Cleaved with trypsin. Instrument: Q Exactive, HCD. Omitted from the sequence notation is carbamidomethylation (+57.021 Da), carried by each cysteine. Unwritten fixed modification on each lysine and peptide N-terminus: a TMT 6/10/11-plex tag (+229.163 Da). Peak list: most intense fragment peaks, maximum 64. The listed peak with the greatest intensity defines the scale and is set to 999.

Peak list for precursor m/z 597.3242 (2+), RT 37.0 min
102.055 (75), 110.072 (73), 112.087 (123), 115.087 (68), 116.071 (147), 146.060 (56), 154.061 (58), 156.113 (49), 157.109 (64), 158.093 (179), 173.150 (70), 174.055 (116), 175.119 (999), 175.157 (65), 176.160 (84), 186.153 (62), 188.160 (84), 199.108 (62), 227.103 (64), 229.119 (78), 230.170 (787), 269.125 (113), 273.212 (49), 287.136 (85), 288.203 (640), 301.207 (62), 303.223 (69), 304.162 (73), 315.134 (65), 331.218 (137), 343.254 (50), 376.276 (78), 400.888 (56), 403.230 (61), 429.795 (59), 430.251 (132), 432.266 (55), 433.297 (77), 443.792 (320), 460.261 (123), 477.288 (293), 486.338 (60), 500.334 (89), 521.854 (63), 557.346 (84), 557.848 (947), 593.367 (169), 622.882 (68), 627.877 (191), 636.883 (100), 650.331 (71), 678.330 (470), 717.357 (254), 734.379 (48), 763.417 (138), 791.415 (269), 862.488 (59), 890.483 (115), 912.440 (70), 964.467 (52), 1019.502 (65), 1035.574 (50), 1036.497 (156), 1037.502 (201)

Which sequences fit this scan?
TEW(+31.99)LVER, probable, 90%

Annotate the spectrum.
y1 175.119; tag ion 230.170; b3 678.330; b4 791.415; y5-NH3 717.357; y1-NH3 158.093; a4 763.417; b1 331.218; Imm-R-NH3 112.087; b2 460.261; b5 890.483; y2-NH3 287.136; Imm-E 102.055; y2 304.162; a3 650.331; a1 303.223; y1-H2O 157.109; y3 403.230; a5 862.488; a2 432.266; y5 734.379

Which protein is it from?
Mitochondrial intermediate peptidase (Mipep, A6H611), residues 86 to 92.

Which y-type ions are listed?
y1, y2, y3 and y5.

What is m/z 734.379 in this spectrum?
Ion: y5. m/z: 734.379. Corresponds to the last 5 residues (WLVER), charge 1+.